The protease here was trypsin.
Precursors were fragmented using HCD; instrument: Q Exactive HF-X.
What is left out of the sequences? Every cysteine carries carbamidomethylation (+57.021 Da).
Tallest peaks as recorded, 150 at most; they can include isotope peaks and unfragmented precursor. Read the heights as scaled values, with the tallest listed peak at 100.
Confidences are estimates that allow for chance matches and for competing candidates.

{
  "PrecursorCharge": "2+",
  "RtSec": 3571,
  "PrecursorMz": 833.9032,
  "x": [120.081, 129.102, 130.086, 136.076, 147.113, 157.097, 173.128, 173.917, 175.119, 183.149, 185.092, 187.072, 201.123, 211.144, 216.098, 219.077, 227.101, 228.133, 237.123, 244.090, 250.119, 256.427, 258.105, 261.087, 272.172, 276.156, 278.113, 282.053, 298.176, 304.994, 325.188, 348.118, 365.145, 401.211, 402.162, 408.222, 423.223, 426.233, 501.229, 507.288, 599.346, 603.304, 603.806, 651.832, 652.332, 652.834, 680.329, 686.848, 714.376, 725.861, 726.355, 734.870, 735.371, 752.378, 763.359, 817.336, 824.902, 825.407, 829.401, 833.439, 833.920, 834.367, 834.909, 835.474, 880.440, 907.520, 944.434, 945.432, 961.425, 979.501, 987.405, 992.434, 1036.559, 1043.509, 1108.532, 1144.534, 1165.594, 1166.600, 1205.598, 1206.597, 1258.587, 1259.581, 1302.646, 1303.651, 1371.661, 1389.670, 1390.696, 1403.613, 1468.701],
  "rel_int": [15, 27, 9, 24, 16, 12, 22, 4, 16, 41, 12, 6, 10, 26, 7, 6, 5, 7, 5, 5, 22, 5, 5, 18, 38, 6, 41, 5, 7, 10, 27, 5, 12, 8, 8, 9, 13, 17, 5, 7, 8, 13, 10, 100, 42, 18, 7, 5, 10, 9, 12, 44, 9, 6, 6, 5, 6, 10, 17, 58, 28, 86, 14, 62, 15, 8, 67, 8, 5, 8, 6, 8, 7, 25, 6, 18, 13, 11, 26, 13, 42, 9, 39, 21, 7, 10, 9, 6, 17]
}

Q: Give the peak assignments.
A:
- y1 +K, 147.11
- y2 +E, 276.16
- y3 +F, 423.22
- y6 +ETV, 752.38
- y7 +Q, 880.44
- y8 +V, 979.50
- y9 +E, 1108.53
- y10 +P, 1205.60
- y10²⁺, 603.30
- y11 +P, 1302.65
- y11²⁺, 651.83
- y12 +S, 1389.67
- b2 +NY, 278.11
- b3 +S, 365.15
- y1-H2O, 129.10
- y1-NH3, 130.09
- y12-H2O, 1371.66
- b2-NH3, 261.09
- b3-NH3, 348.12
- a2, 250.12
- precursor-H2O²⁺, 824.90
- imm F, 120.08
- imm Y, 136.08
- y10²⁺ M+1, 603.81
- y11²⁺ M+1, 652.33
- y11²⁺ M+2, 652.83
- precursor-H2O²⁺ M+1, 825.41
- y10 M+1, 1206.60
- y11 M+1, 1303.65

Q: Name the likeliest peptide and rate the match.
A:
- NYSPPEVQETVFEK: very strong, 99%

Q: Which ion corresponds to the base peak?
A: The signal at m/z 651.832 corresponds to y11²⁺, namely the last 11 residues (PPEVQETVFEK), charge 2+.

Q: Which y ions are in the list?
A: y1, y2, y3, y6, y7, y8, y9, y10, y11 and y12.